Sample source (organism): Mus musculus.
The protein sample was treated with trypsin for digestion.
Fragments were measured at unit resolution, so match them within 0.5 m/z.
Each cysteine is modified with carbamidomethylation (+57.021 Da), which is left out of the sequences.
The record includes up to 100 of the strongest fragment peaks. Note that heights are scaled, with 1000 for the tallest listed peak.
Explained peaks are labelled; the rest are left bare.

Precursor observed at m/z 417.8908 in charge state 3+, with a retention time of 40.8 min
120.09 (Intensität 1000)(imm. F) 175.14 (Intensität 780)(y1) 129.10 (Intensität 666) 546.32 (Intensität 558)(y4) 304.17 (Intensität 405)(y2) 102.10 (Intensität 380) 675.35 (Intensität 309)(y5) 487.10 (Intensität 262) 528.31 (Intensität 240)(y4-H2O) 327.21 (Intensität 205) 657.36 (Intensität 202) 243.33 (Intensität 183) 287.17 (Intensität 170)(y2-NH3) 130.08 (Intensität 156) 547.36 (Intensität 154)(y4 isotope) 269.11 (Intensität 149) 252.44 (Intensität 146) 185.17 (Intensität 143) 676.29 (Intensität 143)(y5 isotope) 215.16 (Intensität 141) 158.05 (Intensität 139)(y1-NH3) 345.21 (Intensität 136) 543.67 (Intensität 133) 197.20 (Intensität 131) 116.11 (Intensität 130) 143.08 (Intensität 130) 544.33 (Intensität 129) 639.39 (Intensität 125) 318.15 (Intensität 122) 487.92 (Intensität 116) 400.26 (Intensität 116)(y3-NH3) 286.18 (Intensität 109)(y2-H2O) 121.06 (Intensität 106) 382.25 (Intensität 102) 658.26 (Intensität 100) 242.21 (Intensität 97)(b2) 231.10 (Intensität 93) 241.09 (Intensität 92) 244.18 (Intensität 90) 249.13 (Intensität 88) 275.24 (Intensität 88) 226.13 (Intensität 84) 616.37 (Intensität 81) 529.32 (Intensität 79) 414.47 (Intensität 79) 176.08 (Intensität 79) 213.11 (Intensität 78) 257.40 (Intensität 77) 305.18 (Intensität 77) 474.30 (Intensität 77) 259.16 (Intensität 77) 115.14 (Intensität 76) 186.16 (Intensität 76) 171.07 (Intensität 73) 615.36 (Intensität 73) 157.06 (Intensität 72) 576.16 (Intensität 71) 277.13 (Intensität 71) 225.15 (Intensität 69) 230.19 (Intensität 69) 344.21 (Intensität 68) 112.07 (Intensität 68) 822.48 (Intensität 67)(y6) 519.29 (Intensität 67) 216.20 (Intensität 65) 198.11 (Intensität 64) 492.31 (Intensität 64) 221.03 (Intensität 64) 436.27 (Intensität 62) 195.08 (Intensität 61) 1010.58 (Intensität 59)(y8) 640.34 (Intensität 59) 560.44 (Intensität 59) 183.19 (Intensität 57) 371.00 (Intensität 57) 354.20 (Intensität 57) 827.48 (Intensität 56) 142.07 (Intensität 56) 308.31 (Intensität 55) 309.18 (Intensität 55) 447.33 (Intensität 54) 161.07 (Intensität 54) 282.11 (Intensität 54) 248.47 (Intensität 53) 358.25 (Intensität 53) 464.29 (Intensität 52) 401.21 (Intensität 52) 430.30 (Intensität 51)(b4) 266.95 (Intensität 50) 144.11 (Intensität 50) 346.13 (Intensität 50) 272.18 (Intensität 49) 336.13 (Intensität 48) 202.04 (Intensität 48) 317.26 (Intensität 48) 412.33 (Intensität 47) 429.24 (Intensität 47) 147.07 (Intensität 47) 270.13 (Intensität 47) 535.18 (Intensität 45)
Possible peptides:
- LKSTFEELER, 99%
Monoisotopic mass: 1250.6507 Da
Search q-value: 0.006
Protein: Nexilin (Nexn, Q7TPW1)
Taxon: Mus musculus
Precursor neutral mass: 1250.651 Da
Stretches of unproven order: L1-K2, S3-T4, E7-L8